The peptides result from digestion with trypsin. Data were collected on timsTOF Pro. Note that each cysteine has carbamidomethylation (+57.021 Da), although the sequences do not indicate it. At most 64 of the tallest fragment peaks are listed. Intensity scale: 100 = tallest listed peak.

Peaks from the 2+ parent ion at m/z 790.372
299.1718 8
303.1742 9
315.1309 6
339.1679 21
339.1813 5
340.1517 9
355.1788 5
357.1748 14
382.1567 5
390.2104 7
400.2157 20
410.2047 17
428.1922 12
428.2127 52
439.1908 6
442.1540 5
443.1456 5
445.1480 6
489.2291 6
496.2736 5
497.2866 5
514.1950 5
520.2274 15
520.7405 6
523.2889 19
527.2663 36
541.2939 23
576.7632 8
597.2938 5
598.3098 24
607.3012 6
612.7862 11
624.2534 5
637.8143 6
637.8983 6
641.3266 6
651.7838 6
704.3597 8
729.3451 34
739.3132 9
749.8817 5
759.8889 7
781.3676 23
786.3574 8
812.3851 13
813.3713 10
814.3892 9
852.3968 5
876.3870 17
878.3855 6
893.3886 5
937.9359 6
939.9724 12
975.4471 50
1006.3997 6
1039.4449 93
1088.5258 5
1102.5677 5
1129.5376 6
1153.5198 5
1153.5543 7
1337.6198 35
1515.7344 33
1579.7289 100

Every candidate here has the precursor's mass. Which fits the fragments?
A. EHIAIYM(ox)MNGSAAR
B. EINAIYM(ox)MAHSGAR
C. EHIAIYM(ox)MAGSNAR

The answer is B.

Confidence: 0.98
What each peak is: precursor (1579.73), y9 (1039.44), b4 (428.21), y9-CH4SO (975.45), y5 (527.27), y12 (1337.62), y7 (729.35), y6 (598.31), precursor-H2O(2+) (781.37), b5 (541.29), b3-H2O (339.17), a4 (400.22), b5-H2O (523.29), b4-H2O (410.20), y8 (876.39), y9(2+) (520.23), b3 (357.17), y8-CH4SO (812.39), y3 (303.17), b3-NH3 (340.15), b6 (704.36), internal INA (299.17), y10(2+) (576.76), y4 (390.21), y10-CH4SO (1088.53)